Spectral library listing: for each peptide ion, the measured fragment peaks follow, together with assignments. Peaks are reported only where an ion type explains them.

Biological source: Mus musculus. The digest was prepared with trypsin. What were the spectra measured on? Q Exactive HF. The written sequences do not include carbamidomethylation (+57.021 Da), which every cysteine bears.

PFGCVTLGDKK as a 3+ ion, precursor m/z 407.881
120.081	297	immonium F
129.102	999	y1-H2O
129.594	79	y2-NH3^2
130.086	363	y1-NH3
133.043	86	immonium C(cam)
147.112	598	y1
187.107	273	y3-NH3^2
217.133	160	a2
245.128	87	b2
257.197	37	y2-H2O
275.207	302	y2
302.150	148	b3
434.185	115	a4
447.256	346	y4
462.180	298	b4
533.253	73	a5
542.329	32	y5-H2O
560.340	299	y5
561.249	98	b5
644.286	93	b6-H2O
661.387	171	y6
Est. probability: 0.99

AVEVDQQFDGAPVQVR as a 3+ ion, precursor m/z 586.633
101.071	43	immonium Q
102.055	26	immonium E
120.081	523	immonium F
129.066	72	int(GA)
143.118	398	a2
158.092	26	y1-NH3
169.133	90	int(PV-CO)
171.112	275	b2
173.056	30	int(DG)
175.119	198	y1
197.128	76	int(PV)
201.123	237	int(VE-CO)
226.118	33	int(GAP)
229.118	82	int(VE)
244.092	83	int(DQ)
263.102	43	int(FD)
274.187	25	y2
299.686	399	y5^2
300.155	152	b3
320.124	39	int(FDG)
325.185	27	int(PVQ)
343.160	25	int(VDQ)
372.151	32	int(DQQ)
402.244	115	y3
501.313	81	y4
514.248	25	b5
519.222	22	int(DQQF)
581.341	37	y5-NH3
598.366	999	y5
642.306	23	b6
669.401	30	y6
726.424	230	y7
770.363	43	b7
841.453	228	y8
988.515	107	y9
Est. probability: 0.99

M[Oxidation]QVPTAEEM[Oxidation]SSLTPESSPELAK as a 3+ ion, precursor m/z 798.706
101.071	40	immonium Q
102.055	78	immonium E
129.102	85	y1-H2O
130.087	88	y1-NH3
147.113	181	y1
197.129	77	int(VP)
199.107	102	int(PT)
200.139	91	y2-H2O
201.124	42	y2-NH3
212.102	83	b2-CH4SO
218.149	71	y2
227.102	150	int(PE)
228.134	47	int(QV)
259.072	108	b2-NH3
270.145	43	int(PTA)
276.101	455	b2
277.086	71	int(EM[Oxidation])
311.171	204	b3-CH4SO
314.135	47	int(PES)
331.235	55	y3
340.186	80	int(PEL)
347.173	45	a3
375.169	843	b3
388.118	45	int(EEM[Oxidation]-H2O)
389.202	33	int(SSLT)
399.187	77	int(PTAE)
406.130	66	int(EEM[Oxidation])
411.224	34	int(PELA)
442.266	40	y4-H2O
470.243	35	y9-H2O^2
479.248	409	y9^2
529.771	75	y10^2
557.329	223	y5
573.266	49	b5
644.305	85	b6
644.363	44	y6
675.266	128	int(PTAEEM[Oxidation])
731.395	189	y7
773.348	126	b7
811.381	36	y15^2
860.435	103	y8
902.391	138	b8
957.488	999	y9
1001.473	80	y19-H2O^2
1001.957	40	y19-NH3^2
1058.536	307	y10
1171.614	70	y11
Est. probability: 0.99